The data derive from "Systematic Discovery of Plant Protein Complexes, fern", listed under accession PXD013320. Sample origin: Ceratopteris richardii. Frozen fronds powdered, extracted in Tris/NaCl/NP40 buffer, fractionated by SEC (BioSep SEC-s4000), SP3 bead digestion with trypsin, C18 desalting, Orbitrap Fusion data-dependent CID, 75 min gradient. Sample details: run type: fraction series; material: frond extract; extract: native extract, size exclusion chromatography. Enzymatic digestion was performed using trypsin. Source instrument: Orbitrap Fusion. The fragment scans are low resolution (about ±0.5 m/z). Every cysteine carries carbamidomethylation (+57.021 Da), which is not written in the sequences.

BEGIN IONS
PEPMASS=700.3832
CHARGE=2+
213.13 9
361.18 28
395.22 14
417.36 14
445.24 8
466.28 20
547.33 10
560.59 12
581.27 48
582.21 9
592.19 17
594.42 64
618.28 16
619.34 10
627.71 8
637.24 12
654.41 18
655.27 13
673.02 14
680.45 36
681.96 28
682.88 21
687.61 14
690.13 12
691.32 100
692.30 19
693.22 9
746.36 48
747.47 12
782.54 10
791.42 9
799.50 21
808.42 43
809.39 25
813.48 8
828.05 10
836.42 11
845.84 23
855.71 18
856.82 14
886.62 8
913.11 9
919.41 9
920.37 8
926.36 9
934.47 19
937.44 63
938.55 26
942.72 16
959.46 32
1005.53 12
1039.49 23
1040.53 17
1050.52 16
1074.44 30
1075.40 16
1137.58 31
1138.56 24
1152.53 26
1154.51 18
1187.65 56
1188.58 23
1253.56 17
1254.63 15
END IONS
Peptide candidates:
  IVIDNVQAWDVK | very high
Mods: none
Calculated mass: 1398.7507 Da
Mass error: +0.8 ppm
Organism: Ceratopteris richardii
Order not fixed by the main ion series: I1-V2, N5-V6
Peak identities: y3 361.18, y4 547.33, y5 618.28, y6 746.36, y8 959.46, y9 1074.44, y10 1187.65, y10^2 594.42, b2 213.13, b6 654.41, b7 782.54, b9 1039.49, b10 1154.51, b11 1253.56, b6-NH3 637.24, b8-NH3 836.42, b10-NH3 1137.58, precursor-H2O^2 691.32, y6 13C 747.47, b9 13C 1040.53, y9 13C 1075.40, b10-NH3 13C 1138.56, y10 13C 1188.58, b11 13C 1254.63